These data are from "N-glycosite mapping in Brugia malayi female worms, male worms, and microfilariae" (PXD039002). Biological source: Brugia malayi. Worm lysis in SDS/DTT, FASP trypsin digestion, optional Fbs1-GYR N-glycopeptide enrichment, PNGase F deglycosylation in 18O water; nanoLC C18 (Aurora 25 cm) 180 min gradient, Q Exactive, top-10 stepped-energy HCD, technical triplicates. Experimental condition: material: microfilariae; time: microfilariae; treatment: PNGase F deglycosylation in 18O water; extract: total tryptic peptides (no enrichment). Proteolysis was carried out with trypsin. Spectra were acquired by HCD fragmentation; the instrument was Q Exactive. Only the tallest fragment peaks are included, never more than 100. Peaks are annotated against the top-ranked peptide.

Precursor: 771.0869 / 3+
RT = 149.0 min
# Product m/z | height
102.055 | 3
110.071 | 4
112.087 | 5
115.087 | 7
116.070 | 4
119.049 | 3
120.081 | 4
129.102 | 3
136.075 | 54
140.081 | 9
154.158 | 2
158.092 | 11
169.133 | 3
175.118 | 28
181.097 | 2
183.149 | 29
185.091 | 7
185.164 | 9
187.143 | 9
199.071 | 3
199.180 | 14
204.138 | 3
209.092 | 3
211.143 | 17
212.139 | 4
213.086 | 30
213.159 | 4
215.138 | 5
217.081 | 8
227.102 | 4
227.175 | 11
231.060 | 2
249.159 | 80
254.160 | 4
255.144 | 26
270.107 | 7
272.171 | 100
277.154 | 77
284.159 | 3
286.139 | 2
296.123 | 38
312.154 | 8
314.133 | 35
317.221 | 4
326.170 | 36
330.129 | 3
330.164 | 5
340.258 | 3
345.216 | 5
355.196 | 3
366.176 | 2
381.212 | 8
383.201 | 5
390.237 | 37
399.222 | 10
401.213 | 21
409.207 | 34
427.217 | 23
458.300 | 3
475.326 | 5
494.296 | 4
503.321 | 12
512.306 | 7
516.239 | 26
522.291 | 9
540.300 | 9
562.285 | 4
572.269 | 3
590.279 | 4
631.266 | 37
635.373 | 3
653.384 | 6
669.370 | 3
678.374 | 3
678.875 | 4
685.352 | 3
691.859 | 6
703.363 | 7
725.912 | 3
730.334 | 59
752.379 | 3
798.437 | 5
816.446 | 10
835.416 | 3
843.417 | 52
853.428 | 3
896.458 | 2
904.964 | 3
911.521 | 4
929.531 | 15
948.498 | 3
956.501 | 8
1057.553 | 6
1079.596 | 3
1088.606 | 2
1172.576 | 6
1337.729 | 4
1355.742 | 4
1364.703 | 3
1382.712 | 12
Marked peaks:
| m/z | ion |
|---|---|
| 175.12 | y1 +R |
| 272.17 | y2 +P |
| 401.21 | y3 +E |
| 516.24 | y4 +D |
| 631.27 | y5 +D |
| 730.33 | y6 +V |
| 843.42 | y7 +L |
| 956.50 | y8 +L |
| 1057.55 | y9 +T |
| 1172.58 | y10 +D |
| 1382.71 | y12 +PL |
| 691.86 | y12++ |
| 904.96 | y16++ |
| 277.15 | b2 +YI |
| 390.24 | b3 +I |
| 503.32 | b4 +L |
| 816.45 | b7 +PDT |
| 929.53 | b8 +I |
| 1355.74 | b12 |
| 158.09 | y1-NH3 |
| 254.16 | y2-H2O |
| 255.14 | y2-NH3 |
| 383.20 | y3-H2O |
| 1364.70 | y12-H2O |
| 896.46 | y16-NH3++ |
| 798.44 | b7-H2O |
| 911.52 | b8-H2O |
| 1337.73 | b12-H2O |
| 249.16 | a2 |
| 475.33 | a4 |
| 183.15 | int LP-CO |
| 185.09 | int PD-CO |
| 185.16 | int LV-CO |
| 187.14 | int TI-CO |
| 199.07 | int DT-H2O |
| 199.18 | int II-CO |
| 209.09 | int EP-H2O |
| 211.14 | int LP |
| 213.09 | int PD |
| 213.16 | int LV |
| 215.14 | int TI |
| 217.08 | int DT |
| 227.10 | int EP |
| 227.18 | int II |
| 231.06 | int DD |
| 296.12 | int PDT-H2O |
| 312.15 | int DTI-H2O |
| 314.13 | int PDT |
| 326.17 | int LPD |
| 330.13 | int VDD |
| 330.16 | int DTI |
| 340.26 | int IIL |
| 427.22 | int LPDT |
| 540.30 | int PLDTL |
| 653.38 | int PLDTLL |
| 102.06 | immonium E |
| 112.09 | immonium R-NH3 |
| 136.08 | immonium Y |
First choice: YIILPDTIPLDTLLVDDEPR - 99%
Molecular formula: C106H171N23O34
Monoisotopic mass: 2310.2359 Da
Mass error: +1.3 ppm
Share of listed intensity explained: 84%
Backbone bonds with an ion: 15 of 19